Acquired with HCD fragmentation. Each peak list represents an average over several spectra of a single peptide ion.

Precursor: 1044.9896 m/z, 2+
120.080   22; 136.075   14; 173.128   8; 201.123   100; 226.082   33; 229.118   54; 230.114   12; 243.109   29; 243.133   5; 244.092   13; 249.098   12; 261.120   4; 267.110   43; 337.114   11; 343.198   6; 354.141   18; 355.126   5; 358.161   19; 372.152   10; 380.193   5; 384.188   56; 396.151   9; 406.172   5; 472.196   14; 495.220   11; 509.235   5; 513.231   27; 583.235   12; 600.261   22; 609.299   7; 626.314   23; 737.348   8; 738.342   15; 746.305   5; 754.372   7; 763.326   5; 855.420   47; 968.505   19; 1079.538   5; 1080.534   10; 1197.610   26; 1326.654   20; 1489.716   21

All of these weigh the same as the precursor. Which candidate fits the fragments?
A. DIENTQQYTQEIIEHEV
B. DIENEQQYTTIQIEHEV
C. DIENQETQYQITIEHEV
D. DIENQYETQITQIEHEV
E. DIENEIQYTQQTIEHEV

DIENQYETQITQIEHEV, labeled D. Matched fragment ions of the b and y series: 6 for A, 8 for B, 9 for C, 13 for D and 7 for E.

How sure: 99%
Labelled peaks:
384.188 → y3 +HEV
513.231 → y4 +E
626.314 → y5 +I
754.372 → y6 +Q
855.420 → y7 +T
968.505 → y8 +I
1197.610 → y10 +TQ
1326.654 → y11 +E
1489.716 → y12 +Y
229.118 → b2 +DI
358.161 → b3 +E
600.261 → b5 +NQ
763.326 → b6 +Y
495.220 → y4-H2O
737.348 → y6-NH3
1079.538 → y9-NH3
583.235 → b5-NH3
746.305 → b6-NH3
201.123 → a2
226.082 → internal-EN-H2O
230.114 → internal-TQ
243.109 → internal-NQ
243.133 → internal-IE
244.092 → internal-EN
249.098 → internal-EH-H2O
267.110 → internal-EH
343.198 → internal-TQI
354.141 → internal-ENQ-H2O
372.152 → internal-ENQ
380.193 → internal-IEH
396.151 → internal-EHE
406.172 → internal-NQY
509.235 → internal-IEHE
136.075 → imm(Y)